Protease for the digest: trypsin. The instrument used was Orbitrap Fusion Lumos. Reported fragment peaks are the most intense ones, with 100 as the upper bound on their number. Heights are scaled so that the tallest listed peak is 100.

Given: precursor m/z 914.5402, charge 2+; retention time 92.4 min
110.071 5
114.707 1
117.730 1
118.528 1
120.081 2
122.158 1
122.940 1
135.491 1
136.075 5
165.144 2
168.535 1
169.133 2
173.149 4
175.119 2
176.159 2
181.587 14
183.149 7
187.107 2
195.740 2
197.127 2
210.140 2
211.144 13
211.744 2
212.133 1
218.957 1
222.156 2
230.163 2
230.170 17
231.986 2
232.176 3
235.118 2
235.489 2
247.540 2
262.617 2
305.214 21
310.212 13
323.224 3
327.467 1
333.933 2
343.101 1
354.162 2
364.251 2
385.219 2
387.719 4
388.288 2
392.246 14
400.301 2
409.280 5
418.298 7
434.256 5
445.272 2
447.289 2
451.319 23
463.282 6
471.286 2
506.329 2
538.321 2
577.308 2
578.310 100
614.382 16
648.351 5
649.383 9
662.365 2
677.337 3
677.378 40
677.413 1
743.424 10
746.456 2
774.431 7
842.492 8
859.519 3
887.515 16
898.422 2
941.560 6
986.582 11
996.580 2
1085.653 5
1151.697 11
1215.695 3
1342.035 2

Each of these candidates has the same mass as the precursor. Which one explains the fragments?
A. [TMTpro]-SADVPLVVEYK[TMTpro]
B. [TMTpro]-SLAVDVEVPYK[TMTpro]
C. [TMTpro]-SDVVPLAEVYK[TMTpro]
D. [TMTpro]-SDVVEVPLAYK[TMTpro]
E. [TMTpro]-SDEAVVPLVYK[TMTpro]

A
Matched b and y fragment ions: 15 for A, 4 for B, 5 for C, 3 for D and 3 for E.

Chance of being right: 0.99
Fragment ions:
136.075: imm. Y
169.133: internal VP-CO
183.149: internal PL-CO
197.127: internal VP
211.144: internal PL
305.214: intact tag
310.212: internal VPL
364.251: a1
392.246: b1
409.280: internal VPLV
445.272: b2-H2O
451.319: y1
463.282: b2
471.286: y5^2
538.321: internal PLVVE
578.310: b3
614.382: y2
649.383: a4
677.378: b4
743.424: y3
774.431: b5
842.492: y4
859.519: a6
887.515: b6
941.560: y5
986.582: b7
1085.653: b8
1151.697: y7